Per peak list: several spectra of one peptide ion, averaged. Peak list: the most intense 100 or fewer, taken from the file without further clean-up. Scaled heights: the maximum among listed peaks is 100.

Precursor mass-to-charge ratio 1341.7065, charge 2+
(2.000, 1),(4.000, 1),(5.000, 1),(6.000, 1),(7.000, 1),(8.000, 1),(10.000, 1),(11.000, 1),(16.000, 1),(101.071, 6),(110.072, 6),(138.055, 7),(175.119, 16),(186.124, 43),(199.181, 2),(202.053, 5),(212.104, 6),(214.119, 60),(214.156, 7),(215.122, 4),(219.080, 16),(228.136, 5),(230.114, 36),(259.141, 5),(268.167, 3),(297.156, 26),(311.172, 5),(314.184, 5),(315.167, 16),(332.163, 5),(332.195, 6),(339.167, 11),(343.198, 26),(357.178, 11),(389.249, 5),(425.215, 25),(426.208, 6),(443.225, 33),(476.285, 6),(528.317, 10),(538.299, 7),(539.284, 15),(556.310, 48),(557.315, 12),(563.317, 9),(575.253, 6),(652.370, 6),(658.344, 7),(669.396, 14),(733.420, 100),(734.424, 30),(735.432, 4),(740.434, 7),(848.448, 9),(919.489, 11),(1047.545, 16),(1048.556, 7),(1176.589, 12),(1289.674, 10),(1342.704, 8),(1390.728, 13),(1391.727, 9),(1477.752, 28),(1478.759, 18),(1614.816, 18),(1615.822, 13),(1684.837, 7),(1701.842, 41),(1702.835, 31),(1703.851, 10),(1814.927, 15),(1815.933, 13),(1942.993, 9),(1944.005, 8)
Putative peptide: NVTQLIAQISHSTLEQADGLSSLTR 99%
Source protein: Aerotaxis receptor (aer, P50466); Organism: Escherichia coli; Stretches of unproven order: N1-V2, G19-L20, L23-T24
Identified fragments: 175.119 [y1] | 389.249 [y3] | 476.285 [y4] | 563.317 [y5] | 733.420 [y7] | 848.448 [y8] | 919.489 [y9] | 1047.545 [y10] | 1176.589 [y11] | 1289.674 [y12] | 1390.728 [y13] | 1477.752 [y14] | 1614.816 [y15] | 1701.842 [y16] | 1814.927 [y17] | 1942.993 [y18] | 214.119 [b2] | 315.167 [b3] | 443.225 [b4] | 556.310 [b5] | 669.396 [b6] | 740.434 [b7] | 259.141 [y2-NH3] | 297.156 [b3-H2O] | 425.215 [b4-H2O] | 538.299 [b5-H2O] | 539.284 [b5-NH3] | 652.370 [b6-NH3] | 186.124 [a2] | 528.317 [a5] | 212.104 [int(TQ-H2O)] | 230.114 [int(TQ)] | 343.198 [int(TQL)] | 357.178 [int(ADGL)] | 101.071 [imm Q] | 110.072 [imm H] | 215.122 [b2 13C] | 557.315 [b5 13C] | 734.424 [y7 13C] | 735.432 [y7 13C2] | 1048.556 [y10 13C] | 1391.727 [y13 13C] | 1478.759 [y14 13C] | 1615.822 [y15 13C] | 1702.835 [y16 13C] | 1703.851 [y16 13C2] | 1815.933 [y17 13C] | 1944.005 [y18 13C]

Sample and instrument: Material from Escherichia coli was analysed. Frag. method: HCD.